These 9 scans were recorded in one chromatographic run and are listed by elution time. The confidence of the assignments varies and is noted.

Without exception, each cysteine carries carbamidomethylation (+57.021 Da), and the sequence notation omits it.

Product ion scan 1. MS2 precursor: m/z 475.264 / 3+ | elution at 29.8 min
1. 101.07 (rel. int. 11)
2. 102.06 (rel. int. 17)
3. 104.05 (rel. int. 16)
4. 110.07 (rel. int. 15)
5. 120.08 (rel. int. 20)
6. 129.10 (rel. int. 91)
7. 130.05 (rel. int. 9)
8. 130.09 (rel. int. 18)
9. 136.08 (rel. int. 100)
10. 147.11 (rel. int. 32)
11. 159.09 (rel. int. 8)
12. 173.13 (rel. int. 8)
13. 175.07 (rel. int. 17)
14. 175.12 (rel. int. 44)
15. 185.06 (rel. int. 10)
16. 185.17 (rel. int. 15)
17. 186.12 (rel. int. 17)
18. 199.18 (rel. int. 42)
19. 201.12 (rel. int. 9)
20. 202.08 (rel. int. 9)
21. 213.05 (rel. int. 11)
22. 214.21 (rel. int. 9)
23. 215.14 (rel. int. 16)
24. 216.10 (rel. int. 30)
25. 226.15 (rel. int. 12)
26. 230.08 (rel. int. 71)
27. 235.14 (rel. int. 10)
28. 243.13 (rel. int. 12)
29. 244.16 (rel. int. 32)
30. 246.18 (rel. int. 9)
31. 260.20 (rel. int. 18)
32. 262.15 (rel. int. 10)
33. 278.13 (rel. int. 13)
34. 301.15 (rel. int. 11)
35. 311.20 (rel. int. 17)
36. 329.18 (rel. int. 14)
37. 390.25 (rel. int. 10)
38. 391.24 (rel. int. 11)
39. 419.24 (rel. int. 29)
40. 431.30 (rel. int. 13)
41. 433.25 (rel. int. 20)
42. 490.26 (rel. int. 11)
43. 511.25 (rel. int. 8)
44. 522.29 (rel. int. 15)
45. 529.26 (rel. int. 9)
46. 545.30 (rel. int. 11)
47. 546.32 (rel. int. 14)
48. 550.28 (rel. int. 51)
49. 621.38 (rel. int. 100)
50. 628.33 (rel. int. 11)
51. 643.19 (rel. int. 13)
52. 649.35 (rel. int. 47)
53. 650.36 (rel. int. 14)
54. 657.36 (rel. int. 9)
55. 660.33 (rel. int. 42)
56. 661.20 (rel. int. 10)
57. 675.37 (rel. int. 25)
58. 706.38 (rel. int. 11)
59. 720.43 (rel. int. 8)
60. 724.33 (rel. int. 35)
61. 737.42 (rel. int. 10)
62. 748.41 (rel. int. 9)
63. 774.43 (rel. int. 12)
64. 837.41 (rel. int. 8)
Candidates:
1. RYVMVVEDGKVK with an M+1 precursor (prob. 0.99)
Matched intensity: 40%
Protein's organism: Dreissena polymorpha
Peak annotations:
- y1, 147.11
- y2, 246.18
- y4, 431.30
- y5, 546.32
- y6, 675.37
- y7, 774.43
- b3, 419.24
- b4, 550.28
- b5, 649.35
- b6, 748.41
- y1-H2O, 129.10
- y1-NH3, 130.09
- y6-H2O, 657.36
- y6-H2O++, 329.18
- a3, 391.24
- a4, 522.29
- internal-DGK, 301.15
- imm(E), 102.06
- imm(M), 104.05
- imm(Y), 136.08

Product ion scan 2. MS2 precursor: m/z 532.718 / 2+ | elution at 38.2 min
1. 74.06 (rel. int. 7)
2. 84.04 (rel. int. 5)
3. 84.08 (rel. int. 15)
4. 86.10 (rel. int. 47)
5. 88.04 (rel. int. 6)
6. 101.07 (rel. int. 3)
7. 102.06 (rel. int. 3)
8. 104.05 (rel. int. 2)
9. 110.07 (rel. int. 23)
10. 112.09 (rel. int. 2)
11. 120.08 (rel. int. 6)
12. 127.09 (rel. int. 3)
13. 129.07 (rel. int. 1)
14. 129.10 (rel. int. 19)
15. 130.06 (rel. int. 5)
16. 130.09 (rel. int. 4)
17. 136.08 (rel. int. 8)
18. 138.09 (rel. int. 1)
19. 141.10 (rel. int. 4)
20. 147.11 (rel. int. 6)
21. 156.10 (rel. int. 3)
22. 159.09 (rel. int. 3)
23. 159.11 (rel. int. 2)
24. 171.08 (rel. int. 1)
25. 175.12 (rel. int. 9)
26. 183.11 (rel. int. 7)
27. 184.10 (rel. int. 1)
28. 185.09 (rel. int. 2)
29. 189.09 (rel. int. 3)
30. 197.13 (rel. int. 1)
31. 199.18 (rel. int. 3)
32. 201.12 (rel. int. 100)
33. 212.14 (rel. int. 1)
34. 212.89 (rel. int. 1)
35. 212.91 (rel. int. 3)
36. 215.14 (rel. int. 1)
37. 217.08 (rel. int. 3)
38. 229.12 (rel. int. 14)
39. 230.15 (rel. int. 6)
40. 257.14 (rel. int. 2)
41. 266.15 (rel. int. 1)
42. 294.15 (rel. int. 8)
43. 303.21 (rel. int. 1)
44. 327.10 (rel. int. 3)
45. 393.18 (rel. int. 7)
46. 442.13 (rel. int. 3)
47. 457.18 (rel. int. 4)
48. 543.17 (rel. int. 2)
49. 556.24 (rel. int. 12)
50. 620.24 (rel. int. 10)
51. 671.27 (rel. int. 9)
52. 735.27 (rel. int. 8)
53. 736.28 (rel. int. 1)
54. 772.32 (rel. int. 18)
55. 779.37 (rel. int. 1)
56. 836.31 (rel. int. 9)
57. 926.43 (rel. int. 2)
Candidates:
1. DLTDYM[Dioxidation]M[Oxidation]K (prob. 0.90)
Matched intensity: 77%
Peak annotations:
- y1, 147.11
- y2, 294.15
- y3, 457.18
- y4, 620.24
- y5, 735.27
- y6, 836.31
- b2, 229.12
- y1-H2O, 129.10
- y1-NH3, 130.09
- y2-CH4SO, 230.15
- y3-CH4SO, 393.18
- y4-CH4SO, 556.24
- y5-CH4SO, 671.27
- y6-CH4SO, 772.32
- a1, 88.04
- a2, 201.12
- internal-TD-CO, 189.09
- internal-LT-H2O, 197.13
- internal-LT, 215.14
- internal-TD, 217.08
- internal-YM[Dioxidation], 327.10
- internal-DYM[Dioxidation], 442.13
- internal-TDYM[Dioxidation], 543.17
- imm(T), 74.06
- imm(K-NH3), 84.08
- imm(L/I), 86.10
- imm(M), 104.05
- imm(Y), 136.08

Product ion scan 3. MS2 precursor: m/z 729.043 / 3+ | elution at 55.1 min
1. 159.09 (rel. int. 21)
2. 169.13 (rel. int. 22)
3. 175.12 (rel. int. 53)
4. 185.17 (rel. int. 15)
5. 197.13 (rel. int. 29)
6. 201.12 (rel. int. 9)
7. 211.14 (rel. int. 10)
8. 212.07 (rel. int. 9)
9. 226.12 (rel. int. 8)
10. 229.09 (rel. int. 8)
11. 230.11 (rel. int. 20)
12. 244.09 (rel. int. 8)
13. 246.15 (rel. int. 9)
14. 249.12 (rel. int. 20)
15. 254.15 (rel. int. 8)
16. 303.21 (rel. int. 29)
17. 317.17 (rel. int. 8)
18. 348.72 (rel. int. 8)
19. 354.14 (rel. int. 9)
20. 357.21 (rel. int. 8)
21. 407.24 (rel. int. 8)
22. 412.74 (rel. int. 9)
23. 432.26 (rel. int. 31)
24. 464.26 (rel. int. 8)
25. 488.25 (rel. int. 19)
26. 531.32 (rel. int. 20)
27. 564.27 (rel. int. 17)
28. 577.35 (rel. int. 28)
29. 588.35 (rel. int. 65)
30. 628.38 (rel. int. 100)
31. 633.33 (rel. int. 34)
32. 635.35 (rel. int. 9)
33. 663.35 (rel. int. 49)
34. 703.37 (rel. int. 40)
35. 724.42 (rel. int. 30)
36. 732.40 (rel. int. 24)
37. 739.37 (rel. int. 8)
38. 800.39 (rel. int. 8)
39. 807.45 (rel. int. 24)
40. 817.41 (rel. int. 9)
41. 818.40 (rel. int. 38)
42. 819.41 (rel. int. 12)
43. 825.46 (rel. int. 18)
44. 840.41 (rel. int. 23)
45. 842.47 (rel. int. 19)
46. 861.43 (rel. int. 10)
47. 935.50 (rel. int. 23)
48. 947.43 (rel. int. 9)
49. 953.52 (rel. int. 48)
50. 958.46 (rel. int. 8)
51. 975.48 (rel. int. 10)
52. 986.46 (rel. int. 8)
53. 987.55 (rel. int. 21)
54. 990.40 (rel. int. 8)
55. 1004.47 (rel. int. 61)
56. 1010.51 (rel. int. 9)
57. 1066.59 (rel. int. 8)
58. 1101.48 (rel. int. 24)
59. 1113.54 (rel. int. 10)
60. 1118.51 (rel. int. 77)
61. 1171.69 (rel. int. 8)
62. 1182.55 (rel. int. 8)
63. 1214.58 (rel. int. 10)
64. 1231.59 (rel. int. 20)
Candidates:
1. GVLHGLFTQINGEDDGVREK with an M+1 precursor (prob. 0.99)
Matched intensity: 49%
Protein's organism: Dreissena polymorpha
Peak annotations:
- y3, 432.26
- y4, 531.32
- y5, 588.35
- y6, 703.37
- y7, 818.40
- y8, 947.43
- y9, 1004.47
- y10, 1118.51
- y11, 1231.59
- b4, 407.24
- b5, 464.26
- b6, 577.35
- b7, 724.42
- b8, 825.46
- b9, 953.52
- b10, 1066.59
- y7-H2O, 800.39
- y9-H2O, 986.46
- y10-NH3, 1101.48
- y11-NH3, 1214.58
- b8-H2O, 807.45
- b9-H2O, 935.50
- b19-H2O++, 1010.51
- internal-TQ, 230.11
- internal-FT, 249.12

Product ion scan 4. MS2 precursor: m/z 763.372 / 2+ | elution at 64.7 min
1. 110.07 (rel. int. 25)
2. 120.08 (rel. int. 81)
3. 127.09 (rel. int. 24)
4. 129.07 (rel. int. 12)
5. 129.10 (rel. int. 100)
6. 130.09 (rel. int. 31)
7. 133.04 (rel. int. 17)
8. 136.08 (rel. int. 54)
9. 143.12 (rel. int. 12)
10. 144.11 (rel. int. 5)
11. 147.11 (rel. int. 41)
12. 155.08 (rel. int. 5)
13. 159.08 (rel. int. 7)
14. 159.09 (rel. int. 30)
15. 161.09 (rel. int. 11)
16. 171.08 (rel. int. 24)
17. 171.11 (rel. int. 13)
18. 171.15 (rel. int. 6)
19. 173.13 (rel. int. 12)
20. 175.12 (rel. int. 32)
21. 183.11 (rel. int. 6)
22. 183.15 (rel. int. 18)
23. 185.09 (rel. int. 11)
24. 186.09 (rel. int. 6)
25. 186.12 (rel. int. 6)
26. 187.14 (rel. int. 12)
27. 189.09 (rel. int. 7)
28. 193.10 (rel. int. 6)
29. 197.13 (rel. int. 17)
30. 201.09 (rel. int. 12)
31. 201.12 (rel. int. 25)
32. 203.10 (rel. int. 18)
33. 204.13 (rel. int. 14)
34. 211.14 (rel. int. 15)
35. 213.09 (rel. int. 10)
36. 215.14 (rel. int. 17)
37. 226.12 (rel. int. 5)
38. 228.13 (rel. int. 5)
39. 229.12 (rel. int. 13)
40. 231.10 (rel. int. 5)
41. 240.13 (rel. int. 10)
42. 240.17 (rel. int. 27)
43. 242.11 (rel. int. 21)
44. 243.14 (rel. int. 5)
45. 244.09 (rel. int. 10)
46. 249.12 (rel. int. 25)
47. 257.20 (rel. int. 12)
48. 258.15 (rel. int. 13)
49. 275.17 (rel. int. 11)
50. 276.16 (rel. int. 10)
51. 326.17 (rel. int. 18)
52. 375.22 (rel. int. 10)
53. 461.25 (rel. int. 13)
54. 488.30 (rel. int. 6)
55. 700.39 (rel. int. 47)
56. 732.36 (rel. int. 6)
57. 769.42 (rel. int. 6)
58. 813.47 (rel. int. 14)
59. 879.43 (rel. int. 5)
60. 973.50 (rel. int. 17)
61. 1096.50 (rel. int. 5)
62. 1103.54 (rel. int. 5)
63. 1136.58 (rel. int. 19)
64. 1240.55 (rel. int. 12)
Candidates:
1. TSAEYCLPDLVEK with an M+1 precursor (prob. 0.99)
Matched intensity: 40%
Protein's organism: Dreissena polymorpha
Peak annotations:
- y1, 147.11
- y2, 276.16
- y3, 375.22
- y4, 488.30
- y6, 700.39
- y7, 813.47
- y8, 973.50
- b2, 189.09
- y1-H2O, 129.10
- y1-NH3, 130.09
- y2-H2O, 258.15
- b2-H2O, 171.08
- b3-H2O, 242.11
- a2, 161.09
- internal-LPD, 326.17
- imm(C(cam)), 133.04
- imm(Y), 136.08

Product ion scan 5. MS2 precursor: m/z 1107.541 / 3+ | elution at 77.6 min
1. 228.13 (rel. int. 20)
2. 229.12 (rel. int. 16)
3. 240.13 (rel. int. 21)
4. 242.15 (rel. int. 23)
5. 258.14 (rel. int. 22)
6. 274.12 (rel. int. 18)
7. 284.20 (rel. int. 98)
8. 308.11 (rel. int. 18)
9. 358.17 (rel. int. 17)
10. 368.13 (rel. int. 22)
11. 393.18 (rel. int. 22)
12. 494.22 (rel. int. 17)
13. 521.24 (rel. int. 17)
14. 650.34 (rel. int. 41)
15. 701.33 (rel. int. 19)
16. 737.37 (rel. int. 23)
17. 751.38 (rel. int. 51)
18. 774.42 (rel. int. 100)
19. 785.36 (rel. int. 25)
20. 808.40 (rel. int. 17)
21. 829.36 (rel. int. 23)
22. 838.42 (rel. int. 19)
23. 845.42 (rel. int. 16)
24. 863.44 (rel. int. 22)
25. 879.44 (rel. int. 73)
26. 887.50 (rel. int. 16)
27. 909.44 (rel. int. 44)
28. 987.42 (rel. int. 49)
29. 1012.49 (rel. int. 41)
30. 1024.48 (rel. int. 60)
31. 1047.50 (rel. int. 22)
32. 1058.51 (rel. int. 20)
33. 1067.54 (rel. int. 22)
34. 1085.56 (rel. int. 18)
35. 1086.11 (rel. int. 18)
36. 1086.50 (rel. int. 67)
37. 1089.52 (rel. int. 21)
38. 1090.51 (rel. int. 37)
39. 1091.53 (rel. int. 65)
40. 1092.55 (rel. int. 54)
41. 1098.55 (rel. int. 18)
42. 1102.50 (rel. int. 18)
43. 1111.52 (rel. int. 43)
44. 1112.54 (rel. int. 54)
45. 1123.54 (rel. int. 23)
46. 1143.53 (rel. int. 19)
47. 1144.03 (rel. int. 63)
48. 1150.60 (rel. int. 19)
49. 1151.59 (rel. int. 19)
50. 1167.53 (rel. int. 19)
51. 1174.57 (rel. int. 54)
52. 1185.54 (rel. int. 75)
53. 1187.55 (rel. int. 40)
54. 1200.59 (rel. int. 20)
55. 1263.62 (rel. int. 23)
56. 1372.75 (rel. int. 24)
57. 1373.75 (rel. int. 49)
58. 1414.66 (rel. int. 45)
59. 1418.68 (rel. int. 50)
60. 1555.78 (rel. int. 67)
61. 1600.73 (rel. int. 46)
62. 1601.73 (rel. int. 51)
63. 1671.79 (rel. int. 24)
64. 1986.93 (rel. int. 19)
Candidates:
1. IGLIQFCISPPKTDM[Oxidation]DNSVVVSDYTQMDK with an M+3 precursor (prob. 0.75)
2. IGLIQFCISPPKTDM[Oxidation]DN[Deamidated]SVVVSDYTQMDK with an M+2 precursor (prob. 0.10)
3. anything else (prob. 0.15)
Either deamidation, or the instrument picked a heavier isotope.
Protein's organism: Dreissena polymorpha
Peak annotations for the leading candidate:
- y3, 393.18
- y4, 521.24
- y6, 785.36
- y8, 987.42
- y10, 1185.54
- y14, 1600.73
- y20++, 1143.53
- b3, 284.20
- y10-H2O, 1167.53
- y20-CH4SO++, 1111.52
- b19-NH3++, 1058.51
- b22-H2O++, 1200.59
- y20++ M+1, 1144.03
- y14 M+1, 1601.73

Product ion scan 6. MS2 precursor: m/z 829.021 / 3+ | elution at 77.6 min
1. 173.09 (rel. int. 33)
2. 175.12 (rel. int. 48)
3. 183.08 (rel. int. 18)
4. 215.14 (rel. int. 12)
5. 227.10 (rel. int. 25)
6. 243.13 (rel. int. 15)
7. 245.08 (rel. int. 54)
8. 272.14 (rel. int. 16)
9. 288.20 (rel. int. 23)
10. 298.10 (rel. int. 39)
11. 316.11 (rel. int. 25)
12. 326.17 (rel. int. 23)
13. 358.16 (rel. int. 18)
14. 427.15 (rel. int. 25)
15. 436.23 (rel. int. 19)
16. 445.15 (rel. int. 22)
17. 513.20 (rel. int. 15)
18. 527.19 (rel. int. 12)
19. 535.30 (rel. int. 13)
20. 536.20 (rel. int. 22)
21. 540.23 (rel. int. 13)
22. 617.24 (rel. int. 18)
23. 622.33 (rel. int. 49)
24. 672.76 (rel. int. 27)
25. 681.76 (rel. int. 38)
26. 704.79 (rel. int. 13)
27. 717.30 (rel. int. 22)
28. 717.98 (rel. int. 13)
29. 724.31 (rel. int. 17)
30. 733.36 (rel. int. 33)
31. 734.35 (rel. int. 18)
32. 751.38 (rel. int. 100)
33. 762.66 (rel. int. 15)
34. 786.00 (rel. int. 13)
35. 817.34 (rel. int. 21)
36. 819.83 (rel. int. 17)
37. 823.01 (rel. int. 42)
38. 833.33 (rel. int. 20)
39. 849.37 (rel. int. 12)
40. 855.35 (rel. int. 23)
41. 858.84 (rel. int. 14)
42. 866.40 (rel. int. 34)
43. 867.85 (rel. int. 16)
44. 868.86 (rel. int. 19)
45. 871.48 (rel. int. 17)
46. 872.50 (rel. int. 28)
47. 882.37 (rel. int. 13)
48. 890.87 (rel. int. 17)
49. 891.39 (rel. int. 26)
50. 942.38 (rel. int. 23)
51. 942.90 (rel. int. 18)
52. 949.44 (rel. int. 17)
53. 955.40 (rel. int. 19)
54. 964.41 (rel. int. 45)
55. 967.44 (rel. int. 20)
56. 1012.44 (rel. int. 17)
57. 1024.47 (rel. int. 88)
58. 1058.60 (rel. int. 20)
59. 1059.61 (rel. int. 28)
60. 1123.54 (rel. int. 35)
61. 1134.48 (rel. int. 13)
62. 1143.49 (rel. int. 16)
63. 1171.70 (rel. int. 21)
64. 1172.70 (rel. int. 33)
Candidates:
1. EADELFAAGEYQVGTDESVFNR, carrying a calcium ion in place of two protons (+37.947 Da) at an undetermined site (prob. 0.90)
Protein's organism: Dreissena polymorpha
Peak annotations:
- y1, 175.12
- y3, 436.23
- y4, 535.30
- y5, 622.33
- y6, 751.38
- y7, 866.40
- y8, 967.44
- y9, 1024.47
- y10, 1123.54
- y14++, 819.83
- y15++, 855.35
- y16++, 890.87
- y17++, 964.41
- y21+++, 786.00
- b3, 316.11
- b4, 445.15
- y2-NH3, 272.14
- y6-H2O, 733.36
- y6-NH3, 734.35
- y7-NH3, 849.37
- y8-H2O, 949.44
- y16-NH3++, 882.37
- y17-H2O++, 955.40
- y18-NH3++, 1012.44
- y20-NH3++, 1134.48
- b2-H2O, 183.08
- b3-H2O, 298.10
- b4-H2O, 427.15
- b5-H2O, 540.23
- a2, 173.09
- precursor-H2O+++, 823.01
- internal-EL-CO, 215.14
- internal-EL, 243.13
- internal-DE, 245.08
- internal-DEL, 358.16

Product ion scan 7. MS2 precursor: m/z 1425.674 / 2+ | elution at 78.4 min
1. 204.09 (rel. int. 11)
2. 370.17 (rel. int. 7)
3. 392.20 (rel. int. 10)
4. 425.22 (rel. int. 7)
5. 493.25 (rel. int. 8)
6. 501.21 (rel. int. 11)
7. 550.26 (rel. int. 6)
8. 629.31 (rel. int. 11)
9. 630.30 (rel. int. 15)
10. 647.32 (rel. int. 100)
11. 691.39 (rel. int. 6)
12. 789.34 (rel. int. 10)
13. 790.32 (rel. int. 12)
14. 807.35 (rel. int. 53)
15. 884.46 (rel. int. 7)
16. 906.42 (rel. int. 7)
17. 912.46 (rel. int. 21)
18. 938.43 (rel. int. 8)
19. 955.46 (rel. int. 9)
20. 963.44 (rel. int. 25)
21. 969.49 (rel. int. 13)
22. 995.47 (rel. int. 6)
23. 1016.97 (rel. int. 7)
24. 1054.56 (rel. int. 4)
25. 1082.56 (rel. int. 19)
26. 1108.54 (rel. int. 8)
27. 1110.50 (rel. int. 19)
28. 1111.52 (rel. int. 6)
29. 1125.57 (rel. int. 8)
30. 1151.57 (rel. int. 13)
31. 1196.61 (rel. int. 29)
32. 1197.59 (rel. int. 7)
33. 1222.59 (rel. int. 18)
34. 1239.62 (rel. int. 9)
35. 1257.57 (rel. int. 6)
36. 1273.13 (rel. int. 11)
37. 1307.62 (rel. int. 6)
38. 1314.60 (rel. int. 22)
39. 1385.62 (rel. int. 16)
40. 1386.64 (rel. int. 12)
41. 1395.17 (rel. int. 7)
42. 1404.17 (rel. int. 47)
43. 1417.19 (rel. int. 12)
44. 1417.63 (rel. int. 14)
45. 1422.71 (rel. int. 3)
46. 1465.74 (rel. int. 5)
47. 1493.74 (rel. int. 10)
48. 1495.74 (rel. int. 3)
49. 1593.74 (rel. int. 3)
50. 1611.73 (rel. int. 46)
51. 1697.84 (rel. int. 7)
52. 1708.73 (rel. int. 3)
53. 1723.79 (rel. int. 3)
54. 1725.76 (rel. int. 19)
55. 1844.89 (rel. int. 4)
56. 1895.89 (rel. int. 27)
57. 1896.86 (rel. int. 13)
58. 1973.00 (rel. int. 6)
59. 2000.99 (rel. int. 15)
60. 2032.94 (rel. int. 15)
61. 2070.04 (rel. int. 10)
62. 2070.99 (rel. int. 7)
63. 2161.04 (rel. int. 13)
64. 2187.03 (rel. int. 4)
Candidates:
1. FDK[Carbamyl]DGVLHGINPEAGFFGVCPGTNMK (prob. 0.85)
2. anything else (prob. 0.15)
Matched intensity: 61%
Protein's organism: Dreissena polymorpha
Peak annotations:
- y3, 392.20
- y4, 493.25
- y5, 550.26
- y6, 647.32
- y7, 807.35
- y8, 906.42
- y9, 963.44
- y10, 1110.50
- y11, 1257.57
- y12, 1314.60
- y13, 1385.62
- y15, 1611.73
- y16, 1725.76
- y18, 1895.89
- y19, 2032.94
- y19++, 1016.97
- y22++, 1151.57
- b8, 955.46
- b10, 1125.57
- b11, 1239.62
- b15, 1593.74
- y6-H2O, 629.31
- y6-NH3, 630.30
- y7-H2O, 789.34
- y7-NH3, 790.32
- y16-NH3, 1708.73
- b8-NH3, 938.43
- b9-NH3, 995.47
- b10-NH3, 1108.54
- b11-NH3, 1222.59
- b16-NH3, 1723.79
- internal-PGTN, 370.17
- internal-PGTNM, 501.21

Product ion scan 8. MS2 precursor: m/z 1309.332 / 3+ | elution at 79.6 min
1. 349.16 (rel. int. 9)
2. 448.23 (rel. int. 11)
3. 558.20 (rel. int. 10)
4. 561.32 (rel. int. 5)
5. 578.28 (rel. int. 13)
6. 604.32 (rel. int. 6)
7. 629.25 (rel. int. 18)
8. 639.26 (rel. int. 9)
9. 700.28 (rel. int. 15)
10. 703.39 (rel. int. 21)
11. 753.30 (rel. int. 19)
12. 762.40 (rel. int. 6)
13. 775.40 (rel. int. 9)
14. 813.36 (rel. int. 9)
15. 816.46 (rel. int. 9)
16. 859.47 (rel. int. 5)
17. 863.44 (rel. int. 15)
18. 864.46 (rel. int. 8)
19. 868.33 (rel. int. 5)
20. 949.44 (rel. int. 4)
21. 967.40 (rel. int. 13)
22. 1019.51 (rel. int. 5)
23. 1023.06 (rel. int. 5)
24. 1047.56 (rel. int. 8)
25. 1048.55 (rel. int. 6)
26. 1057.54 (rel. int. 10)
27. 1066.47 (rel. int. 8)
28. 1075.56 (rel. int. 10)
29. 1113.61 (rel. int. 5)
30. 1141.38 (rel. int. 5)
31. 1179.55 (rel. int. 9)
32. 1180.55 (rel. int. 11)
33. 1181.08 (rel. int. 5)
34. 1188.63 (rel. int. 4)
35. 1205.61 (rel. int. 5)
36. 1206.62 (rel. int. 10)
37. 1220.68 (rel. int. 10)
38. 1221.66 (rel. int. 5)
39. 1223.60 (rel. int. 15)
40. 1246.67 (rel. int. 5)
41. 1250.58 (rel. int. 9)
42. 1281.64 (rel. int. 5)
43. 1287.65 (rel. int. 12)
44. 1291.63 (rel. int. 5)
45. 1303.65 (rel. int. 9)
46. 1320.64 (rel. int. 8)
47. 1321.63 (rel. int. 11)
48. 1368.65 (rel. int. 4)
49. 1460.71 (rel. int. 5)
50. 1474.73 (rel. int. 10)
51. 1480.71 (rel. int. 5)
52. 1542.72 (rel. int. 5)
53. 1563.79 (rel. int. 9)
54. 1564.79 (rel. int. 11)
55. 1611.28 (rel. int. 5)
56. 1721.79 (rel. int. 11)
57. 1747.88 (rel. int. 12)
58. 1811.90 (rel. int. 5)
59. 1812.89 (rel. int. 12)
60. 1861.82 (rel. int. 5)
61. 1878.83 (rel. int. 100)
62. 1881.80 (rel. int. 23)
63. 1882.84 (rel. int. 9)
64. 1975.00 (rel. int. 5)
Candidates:
1. AAIPNHVIQMLNNFPSNLHPM[Oxidation]SQFSAAITALNTESK with an M+3 precursor (prob. 0.80)
2. anything else (prob. 0.20)
Peak annotations:
- y5, 578.28
- y7, 762.40
- y8, 863.44
- y10, 1047.56
- y12, 1205.61
- y17, 1811.90
- y22++, 1180.55
- b6, 604.32
- b7, 703.39
- b8, 816.46
- b10, 1075.56
- b11, 1188.63
- b14, 1563.79
- b16, 1747.88
- b18, 1975.00
- y15-H2O++, 775.40
- b10-H2O, 1057.54
- internal-PNH, 349.16
- internal-PNHV, 448.23
- y12 M+1, 1206.62
- b14 M+1, 1564.79
- y17 M+1, 1812.89

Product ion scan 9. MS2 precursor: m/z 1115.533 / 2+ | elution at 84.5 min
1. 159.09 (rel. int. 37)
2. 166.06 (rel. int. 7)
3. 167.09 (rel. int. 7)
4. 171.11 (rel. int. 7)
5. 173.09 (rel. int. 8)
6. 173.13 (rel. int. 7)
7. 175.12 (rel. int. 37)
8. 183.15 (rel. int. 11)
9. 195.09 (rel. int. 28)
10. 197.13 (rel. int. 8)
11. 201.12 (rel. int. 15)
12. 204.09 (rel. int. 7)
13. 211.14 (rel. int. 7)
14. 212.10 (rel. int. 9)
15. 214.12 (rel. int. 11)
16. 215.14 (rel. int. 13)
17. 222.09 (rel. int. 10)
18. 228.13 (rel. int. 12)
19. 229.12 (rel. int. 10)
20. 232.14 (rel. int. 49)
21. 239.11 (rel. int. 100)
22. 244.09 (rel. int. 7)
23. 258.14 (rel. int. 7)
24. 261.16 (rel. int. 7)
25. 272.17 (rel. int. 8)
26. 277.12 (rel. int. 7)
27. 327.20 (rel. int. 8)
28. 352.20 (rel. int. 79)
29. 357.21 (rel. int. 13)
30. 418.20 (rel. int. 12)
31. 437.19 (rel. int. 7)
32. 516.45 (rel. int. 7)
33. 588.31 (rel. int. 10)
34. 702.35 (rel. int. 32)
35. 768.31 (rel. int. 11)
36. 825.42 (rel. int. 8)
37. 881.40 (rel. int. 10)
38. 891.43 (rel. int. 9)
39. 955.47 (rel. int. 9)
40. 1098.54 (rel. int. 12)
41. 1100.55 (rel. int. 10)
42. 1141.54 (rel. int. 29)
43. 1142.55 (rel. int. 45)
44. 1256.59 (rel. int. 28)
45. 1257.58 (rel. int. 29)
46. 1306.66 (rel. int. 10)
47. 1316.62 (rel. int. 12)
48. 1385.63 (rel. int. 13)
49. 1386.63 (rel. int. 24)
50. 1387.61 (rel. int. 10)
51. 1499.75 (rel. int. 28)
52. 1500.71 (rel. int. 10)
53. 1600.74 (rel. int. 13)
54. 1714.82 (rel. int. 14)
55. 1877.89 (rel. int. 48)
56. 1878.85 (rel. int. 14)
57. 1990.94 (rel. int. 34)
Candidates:
1. THLYNTLEDFLLNCFDGR with an M+2 precursor (prob. 0.95)
Matched intensity: 42%
Peak annotations:
- y1, 175.12
- y2, 232.14
- y6, 768.31
- y7, 881.40
- y9, 1141.54
- y10, 1256.59
- y11, 1385.63
- b2, 239.11
- b3, 352.20
- b7-H2O, 825.42
- y9 M+1, 1142.55
- y11 M+1, 1386.63

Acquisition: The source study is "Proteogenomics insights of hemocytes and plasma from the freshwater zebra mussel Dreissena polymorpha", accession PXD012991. Source species: Dreissena polymorpha. Proteogenomic study of zebra mussel hemolymph combining RNA-seq-derived protein databases with shotgun proteomics to discover immune proteins in hemocytes and plasma. Four hemolymph-derived protein samples were analysed. Protein digestion was performed with trypsin. Instrument for these spectra: Q Exactive.